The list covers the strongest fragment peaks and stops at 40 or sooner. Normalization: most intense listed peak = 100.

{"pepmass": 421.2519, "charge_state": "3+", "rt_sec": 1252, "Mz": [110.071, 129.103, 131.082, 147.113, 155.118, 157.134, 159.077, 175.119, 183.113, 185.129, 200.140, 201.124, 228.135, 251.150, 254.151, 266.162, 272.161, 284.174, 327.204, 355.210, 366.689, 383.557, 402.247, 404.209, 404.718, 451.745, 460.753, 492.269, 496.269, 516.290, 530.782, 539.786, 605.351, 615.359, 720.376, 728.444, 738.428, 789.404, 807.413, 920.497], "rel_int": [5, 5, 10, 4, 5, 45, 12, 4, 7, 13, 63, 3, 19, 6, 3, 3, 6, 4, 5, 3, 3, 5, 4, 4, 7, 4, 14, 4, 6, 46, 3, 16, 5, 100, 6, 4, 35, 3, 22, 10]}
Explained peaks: b2 (251.150), y9³⁺ (383.557), y1-H2O (129.103), imm. H (110.071), y1 (147.113)
Proposed peptides: {"LHIFHIEKPK": "60%", "other": "40%"}

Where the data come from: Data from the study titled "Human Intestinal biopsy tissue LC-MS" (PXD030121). Sample origin: Homo sapiens. The sample: material: colon biopsy tissue; clinical group: severe ulcerative colitis; treatment: none (no infliximab history). Proteins were subjected to digestion with trypsin. MS instrument: Orbitrap Exploris 480 | fragmentation: HCD.